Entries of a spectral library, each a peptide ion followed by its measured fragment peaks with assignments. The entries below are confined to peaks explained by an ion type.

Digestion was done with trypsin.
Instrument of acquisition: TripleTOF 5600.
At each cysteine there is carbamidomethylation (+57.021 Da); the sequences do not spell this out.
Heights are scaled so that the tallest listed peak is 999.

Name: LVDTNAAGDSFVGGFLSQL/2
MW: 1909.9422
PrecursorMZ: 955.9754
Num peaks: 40
120.081 76 immonium F
216.098 182 int(TN)
242.150 153 y(2)-H2O
243.134 166 y(2)-NH3
260.159 267 y(2)
330.167 118 y(3)-NH3
347.193 436 y(3)
375.201 80 int(GGFL)
460.275 207 y(4)
543.279 78 b(5)
597.283 90 b(6)-NH3
614.310 315 b(6)
664.366 113 y(6)
668.324 132 b(7)-NH3
685.354 355 b(7)
721.385 653 y(7)
742.368 109 b(8)
820.455 292 y(8)
857.397 225 b(9)
944.425 189 b(10)
967.525 160 y(9)
1054.556 219 y(10)
1073.490 217 b(11)-H2O
1091.500 265 b(11)
1172.544 382 b(12)-H2O
1190.567 719 b(12)
1226.606 270 y(12)
1247.589 105 b(13)
1297.645 268 y(13)
1304.609 145 b(14)
1368.674 90 y(14)
1433.661 174 b(15)-H2O
1451.677 91 b(15)
1546.740 131 b(16)-H2O
1564.767 100 b(16)
1651.797 223 b(17)
1761.839 115 b(18)-H2O
1779.845 79 b(18)
1780.830 131 y(18)-NH3
1910.947 999 precursor
Certainty: secure, 99%